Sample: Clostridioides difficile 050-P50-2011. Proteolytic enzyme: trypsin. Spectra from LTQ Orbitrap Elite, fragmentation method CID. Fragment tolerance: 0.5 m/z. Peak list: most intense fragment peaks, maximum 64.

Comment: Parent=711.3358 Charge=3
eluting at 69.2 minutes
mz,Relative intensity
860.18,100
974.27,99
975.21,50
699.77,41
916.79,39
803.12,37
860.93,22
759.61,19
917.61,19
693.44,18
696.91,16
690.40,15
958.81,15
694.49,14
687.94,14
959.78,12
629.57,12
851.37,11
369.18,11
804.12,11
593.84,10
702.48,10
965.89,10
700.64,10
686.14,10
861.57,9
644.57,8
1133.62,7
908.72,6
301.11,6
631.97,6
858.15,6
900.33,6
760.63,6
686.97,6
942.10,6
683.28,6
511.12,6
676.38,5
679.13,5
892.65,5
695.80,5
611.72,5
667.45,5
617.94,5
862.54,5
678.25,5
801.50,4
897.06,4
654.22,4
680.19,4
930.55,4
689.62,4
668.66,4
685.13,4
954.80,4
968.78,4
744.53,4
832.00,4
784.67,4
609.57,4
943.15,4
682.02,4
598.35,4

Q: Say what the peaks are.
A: 301.11 b3; 593.84 y9++; 629.57 y10++; 686.14 y11++; 687.94 y17+++; 759.61 y12++; 803.12 y13++; 851.37 y14-NH3++ or y14-H2O++; 860.18 y14++; 916.79 y15++; 974.27 y16++

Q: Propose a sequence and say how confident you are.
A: ANDLNSFLAYDKM[Oxidation]ELSER
Match probability: 0.99